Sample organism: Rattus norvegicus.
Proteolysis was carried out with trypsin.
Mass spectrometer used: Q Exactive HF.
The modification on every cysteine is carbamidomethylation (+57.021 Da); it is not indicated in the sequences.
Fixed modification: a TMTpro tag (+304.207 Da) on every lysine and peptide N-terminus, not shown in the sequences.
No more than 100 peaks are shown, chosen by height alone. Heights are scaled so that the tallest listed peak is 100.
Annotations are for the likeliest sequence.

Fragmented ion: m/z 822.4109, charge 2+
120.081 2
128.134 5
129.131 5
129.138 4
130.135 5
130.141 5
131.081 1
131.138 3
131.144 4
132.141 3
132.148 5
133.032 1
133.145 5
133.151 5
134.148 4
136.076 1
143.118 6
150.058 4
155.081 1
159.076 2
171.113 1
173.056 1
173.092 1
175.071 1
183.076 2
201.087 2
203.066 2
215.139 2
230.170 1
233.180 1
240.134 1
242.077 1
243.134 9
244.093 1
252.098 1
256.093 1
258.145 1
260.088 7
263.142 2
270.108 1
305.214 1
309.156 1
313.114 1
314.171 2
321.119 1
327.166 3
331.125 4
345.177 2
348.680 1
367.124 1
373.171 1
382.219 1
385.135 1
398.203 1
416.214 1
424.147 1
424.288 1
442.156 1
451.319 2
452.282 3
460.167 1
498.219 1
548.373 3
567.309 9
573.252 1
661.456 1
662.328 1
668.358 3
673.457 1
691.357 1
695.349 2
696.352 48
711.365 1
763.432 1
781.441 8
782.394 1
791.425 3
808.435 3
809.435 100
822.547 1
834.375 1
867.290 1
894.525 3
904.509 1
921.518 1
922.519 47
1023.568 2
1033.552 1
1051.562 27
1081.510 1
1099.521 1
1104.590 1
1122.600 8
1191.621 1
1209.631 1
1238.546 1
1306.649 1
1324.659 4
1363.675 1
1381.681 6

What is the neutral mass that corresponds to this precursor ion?
First m/z − 1.00728, then × 2: 1642.807 Da.

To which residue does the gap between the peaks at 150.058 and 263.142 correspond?
Delta = 113.084; match: leucine or isoleucine (L/I) (residue mass 113.084).

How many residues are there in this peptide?
The peptide has 12 residues.

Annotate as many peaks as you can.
[(150.06, "y1 +M"), (263.14, "y2 +I"), (452.28, "b1 +F"), (567.31, "b2 +D"), (696.35, "b3 +E"), (809.44, "b4 +I"), (922.52, "b5 +L"), (1051.56, "b6 +E"), (1122.60, "b7 +A"), (1209.63, "b8 +S"), (1324.66, "b9 +D"), (1381.68, "b10 +G"), (791.43, "b4-H2O"), (904.51, "b5-H2O"), (1033.55, "b6-H2O"), (1104.59, "b7-H2O"), (1191.62, "b8-H2O"), (1306.65, "b9-H2O"), (1363.68, "b10-H2O"), (424.29, "a1"), (668.36, "a3"), (781.44, "a4"), (894.53, "a5"), (1023.57, "a6"), (131.08, "int(AS-CO)"), (143.12, "int(GI-CO)"), (159.08, "int(AS)"), (171.11, "int(GI)"), (173.06, "int(DG)"), (173.09, "int(EA-CO)"), (175.07, "int(SD-CO)"), (183.08, "int(EA-H2O)"), (201.09, "int(EA)"), (203.07, "int(SD)"), (215.14, "int(EI-CO)"), (242.08, "int(SDG-H2O)"), (243.13, "int(EI)"), (260.09, "int(SDG)"), (314.17, "int(LEA)"), (331.13, "int(ASDG)"), (373.17, "int(SDGI)"), (120.08, "F immonium"), (305.21, "tag ion"), (128.13, "reporter ion"), (129.13, "reporter ion"), (129.14, "reporter ion"), (130.14, "reporter ion"), (130.14, "reporter ion"), (131.14, "reporter ion"), (131.14, "reporter ion"), (132.14, "reporter ion"), (132.15, "reporter ion"), (133.15, "reporter ion"), (133.15, "reporter ion"), (134.15, "reporter ion")]

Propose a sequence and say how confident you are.
FDEILEASDGIM (almost certain, 99%)

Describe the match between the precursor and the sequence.
-0.7 ppm, based on a calculated m/z of 822.4115.

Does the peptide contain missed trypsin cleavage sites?
No site was missed.

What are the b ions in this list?
b1, b2, b3, b4, b5, b6, b7, b8, b9 and b10.